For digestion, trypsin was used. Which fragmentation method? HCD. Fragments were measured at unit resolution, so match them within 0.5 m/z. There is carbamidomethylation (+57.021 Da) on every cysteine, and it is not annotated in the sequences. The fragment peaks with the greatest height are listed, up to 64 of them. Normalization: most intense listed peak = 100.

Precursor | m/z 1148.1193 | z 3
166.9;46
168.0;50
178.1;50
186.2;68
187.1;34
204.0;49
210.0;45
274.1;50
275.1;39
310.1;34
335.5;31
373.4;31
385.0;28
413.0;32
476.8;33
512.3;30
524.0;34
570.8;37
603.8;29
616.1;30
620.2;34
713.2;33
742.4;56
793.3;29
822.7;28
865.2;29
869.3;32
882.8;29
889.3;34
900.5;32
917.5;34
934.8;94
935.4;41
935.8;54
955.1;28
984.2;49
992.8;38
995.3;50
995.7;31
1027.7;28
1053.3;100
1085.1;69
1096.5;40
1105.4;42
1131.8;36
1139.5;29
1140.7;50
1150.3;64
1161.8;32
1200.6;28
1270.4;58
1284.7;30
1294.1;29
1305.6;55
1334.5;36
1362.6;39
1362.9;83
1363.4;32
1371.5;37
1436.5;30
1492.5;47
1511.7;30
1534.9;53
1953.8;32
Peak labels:
620.2: b5
934.8: y15^2
992.8: y16^2
995.3: y26^3
1027.7: y17^2 or y27-H2O^3
1053.3: y8
1096.5: y18^2
1139.5: y19^2
1362.9: y24^2
1492.5: y26^2
Leading candidate: [Carbamyl]-LSTDCVDADGSSHADGAEWTRDPCTACECR
Probability: 0.30